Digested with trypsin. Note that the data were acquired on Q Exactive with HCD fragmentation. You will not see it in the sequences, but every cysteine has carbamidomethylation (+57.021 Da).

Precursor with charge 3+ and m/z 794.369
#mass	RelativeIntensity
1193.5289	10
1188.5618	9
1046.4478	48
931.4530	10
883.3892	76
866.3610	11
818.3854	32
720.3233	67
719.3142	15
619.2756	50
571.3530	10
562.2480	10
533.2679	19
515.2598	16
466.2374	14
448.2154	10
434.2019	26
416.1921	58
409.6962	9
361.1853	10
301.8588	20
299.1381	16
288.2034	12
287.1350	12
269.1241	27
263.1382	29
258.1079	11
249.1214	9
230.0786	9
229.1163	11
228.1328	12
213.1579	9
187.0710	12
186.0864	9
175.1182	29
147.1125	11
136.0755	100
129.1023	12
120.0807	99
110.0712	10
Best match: LLCQGM[Oxidation]VLADAFYYTGNSGER - confident
PTMs: oxidation on M6 | Chemical formula: C103H157N27O34S2 | Explained intensity: 67% | Bond coverage: 13 of 20 | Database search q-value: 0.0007 | Order taken from the database: L1-Q4, G5-M6, A9-A11, G19-E20
Peaks accounted for: 175.1182: y1, 361.1853: y3, 448.2154: y4, 562.2480: y5, 619.2756: y6, 720.3233: y7, 883.3892: y8, 1046.4478: y9, 1193.5289: y10, 515.2598: b4, 719.3142: b6, 818.3854: b7, 931.4530: b8, 1188.5618: b11, 287.1350: y2-NH3, 866.3610: y8-NH3, 186.0864: internal-QG, 187.0710: internal-AD, 213.1579: internal-VL, 258.1079: internal-ADA, 120.0807: imm. F, 136.0755: imm. Y